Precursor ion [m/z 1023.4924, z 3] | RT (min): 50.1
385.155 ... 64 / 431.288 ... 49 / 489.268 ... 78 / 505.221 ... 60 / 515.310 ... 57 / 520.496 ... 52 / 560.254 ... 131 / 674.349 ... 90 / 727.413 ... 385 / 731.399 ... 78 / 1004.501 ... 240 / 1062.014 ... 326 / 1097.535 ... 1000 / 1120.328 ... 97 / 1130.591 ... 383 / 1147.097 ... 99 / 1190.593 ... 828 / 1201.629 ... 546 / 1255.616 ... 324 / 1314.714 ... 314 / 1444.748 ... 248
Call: [-17.0265]-QYVWESVADSSSYLIREETDPDNILR [tentative]
Neutral mass: 3067.455 Da
Assignments: 560.25 b4; 727.41 y6; 1004.50 y17(2+); 1062.01 y18(2+); 1097.54 y19(2+); 1190.59 y21(2+)

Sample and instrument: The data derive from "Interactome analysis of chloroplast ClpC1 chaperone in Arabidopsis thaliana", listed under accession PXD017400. Sampled organism(s): Arabidopsis thaliana. Recorded for this sample: material: rosette leaf, StrepTactin affinity eluate. The sample was digested using trypsin. Tandem mass spectra were obtained on Q Exactive.